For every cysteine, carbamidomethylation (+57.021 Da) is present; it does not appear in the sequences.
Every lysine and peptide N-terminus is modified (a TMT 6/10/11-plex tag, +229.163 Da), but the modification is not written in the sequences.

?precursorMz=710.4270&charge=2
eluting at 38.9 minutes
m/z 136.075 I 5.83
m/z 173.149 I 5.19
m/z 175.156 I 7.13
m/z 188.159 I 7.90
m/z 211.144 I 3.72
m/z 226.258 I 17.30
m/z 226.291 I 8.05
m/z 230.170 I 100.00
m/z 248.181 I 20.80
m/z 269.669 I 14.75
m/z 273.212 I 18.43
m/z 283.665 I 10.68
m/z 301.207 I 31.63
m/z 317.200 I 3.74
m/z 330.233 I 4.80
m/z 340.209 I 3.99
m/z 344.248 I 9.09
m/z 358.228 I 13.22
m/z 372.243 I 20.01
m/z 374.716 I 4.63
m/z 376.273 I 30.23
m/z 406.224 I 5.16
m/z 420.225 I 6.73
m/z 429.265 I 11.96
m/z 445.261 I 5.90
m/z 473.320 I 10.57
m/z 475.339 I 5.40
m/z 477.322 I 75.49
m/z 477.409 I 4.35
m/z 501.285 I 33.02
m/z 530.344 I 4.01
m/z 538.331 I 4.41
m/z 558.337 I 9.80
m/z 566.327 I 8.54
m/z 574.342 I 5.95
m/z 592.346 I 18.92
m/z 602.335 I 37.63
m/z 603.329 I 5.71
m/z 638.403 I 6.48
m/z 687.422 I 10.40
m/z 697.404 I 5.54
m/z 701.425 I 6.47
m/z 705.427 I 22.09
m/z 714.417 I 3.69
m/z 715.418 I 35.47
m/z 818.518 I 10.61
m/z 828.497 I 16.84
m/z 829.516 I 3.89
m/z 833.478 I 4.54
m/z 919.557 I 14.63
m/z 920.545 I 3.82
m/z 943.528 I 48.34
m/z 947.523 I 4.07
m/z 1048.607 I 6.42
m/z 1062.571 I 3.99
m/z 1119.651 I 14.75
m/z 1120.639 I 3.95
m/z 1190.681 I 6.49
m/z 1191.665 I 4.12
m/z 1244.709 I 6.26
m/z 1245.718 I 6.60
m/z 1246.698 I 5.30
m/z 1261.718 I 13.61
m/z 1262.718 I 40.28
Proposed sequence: AAETIIDTK
Posterior probability: 99%
Not ruled out: none
Modifications: only the fixed ones
Calculated mass: 1418.8386 Da
Mass error: +0.6 ppm
Share of listed intensity explained: 63%
From protein: DNA-directed RNA polymerase I subunit RPA49 (POLR1E, Q9GZS1)
Position in protein: 171-179
Protein's organism: Homo sapiens
Neutral mass: 1418.839 Da
Stretches of unproven order: none
Fragment annotation: y1 (376.273), y2 (477.322), y3 (592.346), y4 (705.427), y5 (818.518), y6 (919.557), y7 (1048.607), y8 (1119.651), b1 (301.207), b2 (372.243), b3 (501.285), b4 (602.335), b5 (715.418), b6 (828.497), b7 (943.528), y3-H2O (574.342), y4-H2O (687.422), b5-H2O (697.404), a1 (273.212), a2 (344.248), parent-H2O++ (701.425), tag ion (230.170)

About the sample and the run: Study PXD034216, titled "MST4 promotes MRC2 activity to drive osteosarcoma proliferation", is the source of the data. Species sampled: Homo sapiens. Sample details: strain: SaOS-2; material: osteosarcoma cells; tmt mix: MST4 overexpression and empty vector control, three replicates each. The sample was digested using trypsin. How were the spectra acquired? On Orbitrap Fusion, using HCD.